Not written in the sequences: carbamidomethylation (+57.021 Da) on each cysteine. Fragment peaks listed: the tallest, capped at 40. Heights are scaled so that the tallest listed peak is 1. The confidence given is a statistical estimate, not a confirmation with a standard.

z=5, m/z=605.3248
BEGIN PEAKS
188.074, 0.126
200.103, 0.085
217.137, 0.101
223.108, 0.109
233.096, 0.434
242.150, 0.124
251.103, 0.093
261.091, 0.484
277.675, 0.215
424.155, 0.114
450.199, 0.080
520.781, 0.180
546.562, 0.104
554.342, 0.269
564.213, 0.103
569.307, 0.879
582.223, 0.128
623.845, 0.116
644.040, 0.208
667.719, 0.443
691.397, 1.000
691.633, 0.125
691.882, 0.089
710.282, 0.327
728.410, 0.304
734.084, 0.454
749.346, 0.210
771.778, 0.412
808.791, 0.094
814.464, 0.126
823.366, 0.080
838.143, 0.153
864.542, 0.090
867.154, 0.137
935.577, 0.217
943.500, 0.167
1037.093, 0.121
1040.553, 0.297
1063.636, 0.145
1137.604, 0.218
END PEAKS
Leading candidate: MEYSAQLQAALARIPNKPPPEYPGPRK (confidence 99%)
Formula: C136H216N38O38S; Precursor mass error: +0.6 ppm; Share of listed intensity explained: 80%; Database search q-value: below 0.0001; Protein match: Tyrosine-protein phosphatase non-receptor type 14 (PTPN14, Q15678); Organism: Homo sapiens; Precursor neutral mass: 3021.588 Da; Stretches of unproven order: M1-E2, L11-K17, P20-Y22, P23-K27
Peak annotations:
BEGIN PEAKS
188.074, 0.126 ?
200.103, 0.085 internal AQ
217.137, 0.101 ?
223.108, 0.109 internal YS-CO
233.096, 0.434 a2
242.150, 0.124 internal QL
251.103, 0.093 internal YS
261.091, 0.484 b2
277.675, 0.215 y5²⁺
424.155, 0.114 b3
450.199, 0.080 internal YSAQ
520.781, 0.180 y9²⁺
546.562, 0.104 ?
554.342, 0.269 y5
564.213, 0.103 b5-H2O
569.307, 0.879 y10²⁺
582.223, 0.128 b5
623.845, 0.116 ?
644.040, 0.208 y17³⁺
667.719, 0.443 y18³⁺
691.397, 1.000 y19³⁺
691.633, 0.125 ?
691.882, 0.089 ?
710.282, 0.327 b6
728.410, 0.304 ?
734.084, 0.454 y20³⁺
749.346, 0.210 ?
771.778, 0.412 y21³⁺
808.791, 0.094 ?
814.464, 0.126 y22³⁺
823.366, 0.080 b7
838.143, 0.153 y23³⁺
864.542, 0.090 ?
867.154, 0.137 y24³⁺
935.577, 0.217 ?
943.500, 0.167 y8
1037.093, 0.121 ?
1040.553, 0.297 y9
1063.636, 0.145 ?
1137.604, 0.218 y10
END PEAKS

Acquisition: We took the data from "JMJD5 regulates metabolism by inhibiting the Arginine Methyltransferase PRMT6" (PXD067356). The study covers Homo sapiens and Mus musculus. Conditions of this sample: genotype: JMJD5 wild type. The digesting enzyme was trypsin. Spectra were recorded on Orbitrap Fusion Lumos using HCD fragmentation.